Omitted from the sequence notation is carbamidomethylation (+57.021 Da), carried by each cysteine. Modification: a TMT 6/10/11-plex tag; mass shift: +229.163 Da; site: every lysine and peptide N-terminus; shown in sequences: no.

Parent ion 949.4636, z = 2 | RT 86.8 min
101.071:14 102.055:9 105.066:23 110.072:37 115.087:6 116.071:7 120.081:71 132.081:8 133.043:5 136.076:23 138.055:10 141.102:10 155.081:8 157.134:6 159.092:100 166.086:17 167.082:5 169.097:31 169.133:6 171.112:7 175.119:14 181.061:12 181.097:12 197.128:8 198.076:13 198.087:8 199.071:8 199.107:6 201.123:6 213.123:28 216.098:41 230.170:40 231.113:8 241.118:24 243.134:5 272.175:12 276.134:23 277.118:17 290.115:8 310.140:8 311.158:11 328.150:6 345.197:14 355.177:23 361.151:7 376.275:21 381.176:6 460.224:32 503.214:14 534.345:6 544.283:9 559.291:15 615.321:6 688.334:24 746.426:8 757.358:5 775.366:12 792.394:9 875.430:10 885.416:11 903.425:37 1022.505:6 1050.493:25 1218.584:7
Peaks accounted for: y1 166.086, y3 381.176, b1 345.197, b2 460.224, b3 559.291, b4 688.334, b5 775.366, b6 903.425, b7 1050.493, b9 1218.584, y2-H2O 276.134, y2-NH3 277.118, b5-H2O 757.358, b6-H2O 885.416, a6 875.430, internal-PAW 355.177, imm Q 101.071, imm E 102.055, imm F 120.081, imm W 159.092, tag ion 230.170
Proposed peptide: DDVESQFPAWISQF 0.99
PTMs: only the fixed ones
Chemical formula: C85[13C]4H125N18[15N]O27
Error: +1.6 ppm
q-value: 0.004
Peptide ends: one end was not made by the enzyme
Order not fixed by the main ion series: P8-A9, W10-I11, S12-Q13

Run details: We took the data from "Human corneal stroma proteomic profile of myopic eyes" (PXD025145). The analysed material came from Homo sapiens. Enzyme used for proteolysis: trypsin. Instrument: Q Exactive; fragmentation: HCD.